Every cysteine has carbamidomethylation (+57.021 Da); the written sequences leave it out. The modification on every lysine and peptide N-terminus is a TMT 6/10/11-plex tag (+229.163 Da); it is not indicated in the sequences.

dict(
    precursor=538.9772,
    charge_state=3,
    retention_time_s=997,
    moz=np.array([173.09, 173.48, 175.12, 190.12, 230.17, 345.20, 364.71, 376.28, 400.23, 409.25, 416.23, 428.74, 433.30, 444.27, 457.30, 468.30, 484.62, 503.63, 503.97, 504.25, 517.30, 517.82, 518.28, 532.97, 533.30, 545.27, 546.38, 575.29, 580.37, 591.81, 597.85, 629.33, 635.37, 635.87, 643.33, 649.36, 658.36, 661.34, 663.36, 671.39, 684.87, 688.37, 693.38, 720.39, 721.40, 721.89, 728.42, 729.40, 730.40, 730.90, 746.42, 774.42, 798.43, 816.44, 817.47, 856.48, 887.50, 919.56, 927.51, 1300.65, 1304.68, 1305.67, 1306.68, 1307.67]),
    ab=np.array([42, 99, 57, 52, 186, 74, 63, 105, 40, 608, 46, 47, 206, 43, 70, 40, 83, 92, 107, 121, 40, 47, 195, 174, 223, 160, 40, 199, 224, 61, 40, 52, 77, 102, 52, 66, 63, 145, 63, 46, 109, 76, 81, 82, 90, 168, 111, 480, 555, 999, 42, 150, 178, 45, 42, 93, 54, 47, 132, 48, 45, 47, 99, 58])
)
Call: DKDW[Dioxidation]FGK
Match probability: 0.90
Calculated mass: 1613.9022 Da | Precursor error: +4.7 ppm | Matched intensity: 29% | Backbone bonds with an ion: 5 of 6 | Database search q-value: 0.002 | Protein: C2 domain-containing protein (CHLRE_02g110350v5, A0A2K3E2Y6) | Position in protein: 20-26 | Order not fixed by the main ion series: K2-D3
Ions assigned: 230.17 tag ion, 345.20 b1, 376.28 y1, 409.25 b3^2, 433.30 y2, 518.28 b4^2, 532.97 p-H2O^3, 533.30 p-NH3^3, 580.37 y3, 591.81 b5^2, 635.87 y6^2, 798.43 y4

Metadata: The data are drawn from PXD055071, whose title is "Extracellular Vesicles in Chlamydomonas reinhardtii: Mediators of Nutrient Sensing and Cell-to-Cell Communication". Material from Chlamydomonas reinhardtii was analysed. Recorded for this sample: material: extracellular vesicles from culture medium. Peptides were produced with trypsin as the protease. Spectra were acquired by HCD fragmentation; the instrument was Orbitrap Fusion.